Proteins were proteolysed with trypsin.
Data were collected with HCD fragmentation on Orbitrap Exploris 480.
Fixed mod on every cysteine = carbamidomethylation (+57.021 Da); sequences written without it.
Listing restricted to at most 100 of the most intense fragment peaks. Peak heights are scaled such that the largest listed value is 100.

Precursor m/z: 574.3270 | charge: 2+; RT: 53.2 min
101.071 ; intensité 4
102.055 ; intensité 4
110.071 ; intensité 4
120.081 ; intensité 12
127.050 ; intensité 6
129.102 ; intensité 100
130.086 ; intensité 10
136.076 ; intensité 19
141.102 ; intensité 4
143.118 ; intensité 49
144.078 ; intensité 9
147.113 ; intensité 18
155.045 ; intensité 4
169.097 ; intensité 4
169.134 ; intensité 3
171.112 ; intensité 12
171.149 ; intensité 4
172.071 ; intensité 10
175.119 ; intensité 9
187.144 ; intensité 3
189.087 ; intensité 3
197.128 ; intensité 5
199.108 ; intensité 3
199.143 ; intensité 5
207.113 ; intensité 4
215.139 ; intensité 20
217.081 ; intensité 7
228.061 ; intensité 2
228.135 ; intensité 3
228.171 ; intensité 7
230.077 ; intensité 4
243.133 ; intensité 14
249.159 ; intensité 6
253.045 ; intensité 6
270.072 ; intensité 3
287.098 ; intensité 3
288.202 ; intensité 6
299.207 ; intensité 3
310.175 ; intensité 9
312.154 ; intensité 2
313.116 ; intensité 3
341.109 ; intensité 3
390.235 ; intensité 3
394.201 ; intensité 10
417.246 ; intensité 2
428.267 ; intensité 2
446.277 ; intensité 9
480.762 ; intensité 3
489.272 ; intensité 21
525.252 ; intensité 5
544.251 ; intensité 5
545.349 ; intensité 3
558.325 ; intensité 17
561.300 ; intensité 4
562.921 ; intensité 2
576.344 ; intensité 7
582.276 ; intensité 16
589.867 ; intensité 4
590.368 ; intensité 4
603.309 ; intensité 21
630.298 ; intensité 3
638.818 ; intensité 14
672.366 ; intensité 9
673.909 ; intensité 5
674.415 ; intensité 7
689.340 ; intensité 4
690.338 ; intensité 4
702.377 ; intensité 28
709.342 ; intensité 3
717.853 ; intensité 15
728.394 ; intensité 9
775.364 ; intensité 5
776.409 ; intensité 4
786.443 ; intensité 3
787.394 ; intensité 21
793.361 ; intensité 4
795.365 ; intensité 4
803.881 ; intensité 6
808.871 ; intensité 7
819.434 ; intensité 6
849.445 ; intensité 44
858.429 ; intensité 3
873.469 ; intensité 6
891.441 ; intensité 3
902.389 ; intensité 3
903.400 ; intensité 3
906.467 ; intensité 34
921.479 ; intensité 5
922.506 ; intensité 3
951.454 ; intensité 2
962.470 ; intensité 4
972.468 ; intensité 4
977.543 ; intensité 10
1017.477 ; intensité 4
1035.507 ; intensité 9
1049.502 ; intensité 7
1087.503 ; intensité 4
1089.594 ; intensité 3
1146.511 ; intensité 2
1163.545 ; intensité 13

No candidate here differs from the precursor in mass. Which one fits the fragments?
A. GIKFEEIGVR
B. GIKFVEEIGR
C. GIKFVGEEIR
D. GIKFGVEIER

(C)

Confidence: near certain, 99%
Annotated peaks: 102.055 (imm. E) | 120.081 (imm. F) | 143.118 (a2) | 171.112 (b2) | 175.119 (y1) | 288.202 (y2) | 299.207 (b3) | 417.246 (y3) | 428.267 (b4-H2O) | 446.277 (b4) | 480.762 (y8-NH3^2) | 489.272 (y8^2) | 545.349 (b5) | 603.309 (y5) | 702.377 (y6) | 849.445 (y7) | 977.543 (y8)
Likely co-fragmented peptide: NGDGTINSADRYFYK, 3+, precursor 574.27. Ions: 147.113 (y1) | 172.071 (b2) | 287.098 (b3) | 310.175 (y2) | 776.409 (y5) | 962.470 (y7) | 1049.502 (y8) | 1163.545 (y9)